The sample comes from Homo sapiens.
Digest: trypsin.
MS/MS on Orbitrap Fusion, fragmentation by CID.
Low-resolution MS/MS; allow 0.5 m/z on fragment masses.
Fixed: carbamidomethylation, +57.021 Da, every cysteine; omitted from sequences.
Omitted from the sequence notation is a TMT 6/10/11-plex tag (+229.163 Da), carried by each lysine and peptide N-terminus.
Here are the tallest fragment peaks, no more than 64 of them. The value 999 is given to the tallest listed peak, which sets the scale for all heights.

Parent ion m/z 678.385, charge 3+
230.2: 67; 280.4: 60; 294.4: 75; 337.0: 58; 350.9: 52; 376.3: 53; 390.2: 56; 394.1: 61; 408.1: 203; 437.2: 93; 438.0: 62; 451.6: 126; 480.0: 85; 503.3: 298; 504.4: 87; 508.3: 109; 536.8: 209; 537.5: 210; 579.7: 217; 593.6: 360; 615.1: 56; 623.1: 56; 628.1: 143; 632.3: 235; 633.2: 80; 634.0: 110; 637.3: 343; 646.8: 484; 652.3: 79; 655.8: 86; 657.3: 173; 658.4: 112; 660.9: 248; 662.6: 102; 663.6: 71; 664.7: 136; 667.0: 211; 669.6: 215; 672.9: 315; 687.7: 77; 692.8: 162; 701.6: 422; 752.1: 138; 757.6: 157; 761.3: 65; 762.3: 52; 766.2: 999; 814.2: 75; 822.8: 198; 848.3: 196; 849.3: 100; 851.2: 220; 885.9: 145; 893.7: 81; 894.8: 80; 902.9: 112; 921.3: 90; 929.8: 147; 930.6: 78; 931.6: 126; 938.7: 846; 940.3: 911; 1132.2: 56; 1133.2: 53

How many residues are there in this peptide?
It has 16 residues.

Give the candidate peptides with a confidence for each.
1) KLNSGGGLSEELGSAR [99%]

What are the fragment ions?
294.4  b1(2+)
350.9  b2(2+)
390.2  y4
408.1  b3(2+)
451.6  b4(2+)
480.0  b5(2+)
503.3  y5
504.4  y5+i
508.3  b6(2+)
536.8  b7(2+)
593.6  b8(2+)
632.3  y6
633.2  y6+i
637.3  b9(2+)
701.6  b10(2+)
761.3  y7
766.2  b11(2+)
822.8  b12(2+)
848.3  y8
849.3  y8+i
851.2  b13(2+)
929.8  b15(2+)

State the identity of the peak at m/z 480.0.
Peak at m/z 480.0, assigned b5(2+): the first 5 residues (KLNSG), charge 2+.

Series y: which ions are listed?
y4, y5, y6, y7 and y8.